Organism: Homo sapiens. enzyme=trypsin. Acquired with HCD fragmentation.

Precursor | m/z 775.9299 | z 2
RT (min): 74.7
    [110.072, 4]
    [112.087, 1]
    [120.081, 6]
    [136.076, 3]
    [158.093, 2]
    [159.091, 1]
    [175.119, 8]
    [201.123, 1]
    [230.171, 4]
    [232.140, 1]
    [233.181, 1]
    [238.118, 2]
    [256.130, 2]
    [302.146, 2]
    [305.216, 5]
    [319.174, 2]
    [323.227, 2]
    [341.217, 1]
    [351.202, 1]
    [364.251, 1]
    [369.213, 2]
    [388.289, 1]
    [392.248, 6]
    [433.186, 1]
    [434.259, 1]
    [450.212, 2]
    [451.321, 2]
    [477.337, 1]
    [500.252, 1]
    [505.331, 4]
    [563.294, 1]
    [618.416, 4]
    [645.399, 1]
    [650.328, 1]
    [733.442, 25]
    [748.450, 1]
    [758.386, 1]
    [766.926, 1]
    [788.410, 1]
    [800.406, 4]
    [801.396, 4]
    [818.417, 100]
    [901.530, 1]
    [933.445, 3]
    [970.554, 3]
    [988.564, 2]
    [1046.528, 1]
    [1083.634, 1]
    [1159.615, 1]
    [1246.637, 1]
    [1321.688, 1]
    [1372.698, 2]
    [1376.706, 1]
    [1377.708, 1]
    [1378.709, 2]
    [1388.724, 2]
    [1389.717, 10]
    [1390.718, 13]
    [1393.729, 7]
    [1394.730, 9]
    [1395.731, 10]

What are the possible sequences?
[TMTpro]-SLLDPASIMSGR
Match probability: 99%

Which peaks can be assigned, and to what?
175.119 y1, 232.140 y2, 319.174 y3, 450.212 y4, 563.294 y5, 650.328 y6, 818.417 y8, 933.445 y9, 1046.528 y10, 1159.615 y11, 392.248 b1, 505.331 b2, 618.416 b3, 733.442 b4, 901.530 b6, 988.564 b7, 158.093 y1-NH3, 302.146 y3-NH3, 433.186 y4-NH3, 800.406 y8-H2O, 801.396 y8-NH3, 970.554 b7-H2O, 1083.634 b8-H2O, 364.251 a1, 477.337 a2, 766.926 parent-H2O(2+), 201.123 int SI, 238.118 int PAS-H2O, 256.130 int PAS, 369.213 int PASI, 500.252 int PASIM, 112.087 immonium R-NH3, 305.216 cleaved tag